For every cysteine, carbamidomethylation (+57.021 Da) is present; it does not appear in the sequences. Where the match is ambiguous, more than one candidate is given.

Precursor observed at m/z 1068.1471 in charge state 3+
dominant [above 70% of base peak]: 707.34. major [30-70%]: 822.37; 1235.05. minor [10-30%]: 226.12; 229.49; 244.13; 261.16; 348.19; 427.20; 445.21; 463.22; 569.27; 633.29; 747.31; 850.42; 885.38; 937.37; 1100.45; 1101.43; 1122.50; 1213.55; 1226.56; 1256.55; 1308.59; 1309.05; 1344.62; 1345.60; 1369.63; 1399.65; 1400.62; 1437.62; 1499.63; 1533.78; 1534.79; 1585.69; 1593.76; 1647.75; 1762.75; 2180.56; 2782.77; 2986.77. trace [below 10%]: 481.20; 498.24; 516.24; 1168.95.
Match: AATSGQAFPQCVFDHWSVLYDDPFDSNK (almost certain)
PTMs: only the fixed ones
Formula: C144H200N36O46S
Calculated monoisotopic mass: 3201.4138 Da
Precursor error: +1.8 ppm
Share of listed intensity explained: 55%
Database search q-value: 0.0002
Measured neutral mass: 3201.419 Da
Order taken from the database: A1-T3, S4-Q6, P9-Q10, C11-H15, S17-V18, P23-F24, N27-K28
Peak annotations: 261.16 is y2+, 348.19 is y3+, 463.22 is y4+, 707.34 is y6+, 822.37 is y7+, 937.37 is y8+, 1100.45 is y9+, 1213.55 is y10+, 1399.65 is y12+, 1585.69 is y13+, 1122.50 is y18++, 1235.05 is y20++, 1308.59 is y21++, 244.13 is b3+, 516.24 is b6+, 445.21 is y4-H2O+, 226.12 is b3-H2O+, 498.24 is b6-H2O+, 569.27 is b7-H2O+, 747.31 is internal PQCVFD

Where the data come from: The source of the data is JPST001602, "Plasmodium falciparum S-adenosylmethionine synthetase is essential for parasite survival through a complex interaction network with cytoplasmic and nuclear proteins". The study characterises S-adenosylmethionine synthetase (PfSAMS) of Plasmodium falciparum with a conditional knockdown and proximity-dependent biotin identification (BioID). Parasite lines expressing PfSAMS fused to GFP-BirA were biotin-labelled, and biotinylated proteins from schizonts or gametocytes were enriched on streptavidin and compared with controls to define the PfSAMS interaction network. Sample conditions: organism: Plasmodium falciparum; strain: NF54; extract: streptavidin pull-down of biotinylated proteins; method: nanoLC-MS/MS Orbitrap Exploris 480 DDA positive mode. The protease here was trypsin. Fragmented using HCD.